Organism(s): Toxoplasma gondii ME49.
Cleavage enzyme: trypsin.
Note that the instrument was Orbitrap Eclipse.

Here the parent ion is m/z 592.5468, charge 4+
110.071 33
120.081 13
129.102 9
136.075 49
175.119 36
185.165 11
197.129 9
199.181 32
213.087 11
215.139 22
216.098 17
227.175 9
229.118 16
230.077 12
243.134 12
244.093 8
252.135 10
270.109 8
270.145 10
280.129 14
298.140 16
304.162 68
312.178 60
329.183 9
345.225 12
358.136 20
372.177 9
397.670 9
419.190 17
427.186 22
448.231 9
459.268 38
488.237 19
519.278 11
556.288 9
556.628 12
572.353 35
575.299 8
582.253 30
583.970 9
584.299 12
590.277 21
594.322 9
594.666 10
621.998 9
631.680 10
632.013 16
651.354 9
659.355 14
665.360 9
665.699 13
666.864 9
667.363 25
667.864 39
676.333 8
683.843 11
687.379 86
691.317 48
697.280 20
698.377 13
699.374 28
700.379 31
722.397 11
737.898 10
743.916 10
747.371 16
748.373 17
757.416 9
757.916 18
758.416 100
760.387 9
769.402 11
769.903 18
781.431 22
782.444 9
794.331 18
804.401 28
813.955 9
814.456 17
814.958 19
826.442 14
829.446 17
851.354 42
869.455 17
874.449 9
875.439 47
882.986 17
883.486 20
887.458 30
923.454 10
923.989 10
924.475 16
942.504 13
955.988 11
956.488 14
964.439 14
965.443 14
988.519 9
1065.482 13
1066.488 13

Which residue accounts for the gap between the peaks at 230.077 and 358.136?
The interval measures 128.059 and matches glutamine (Q), residue mass 128.059.

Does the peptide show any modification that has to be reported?
Yes, namely oxidation on M9 and oxidation on M10.

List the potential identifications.
- NDQVVIRPM(+15.99)M(+15.99)YLALTYDHR | 99%

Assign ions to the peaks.
175.119: y1+, 312.178: y2+, 691.317: y5+, 804.401: y6+, 875.439: y7+, 988.519: y8+, 955.988: y15++, 230.077: b2+, 358.136: b3+, 923.989: y15-CH4SO++, 110.071: imm(H), 136.075: imm(Y), 956.488: y15++ M+1

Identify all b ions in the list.
b2 and b3.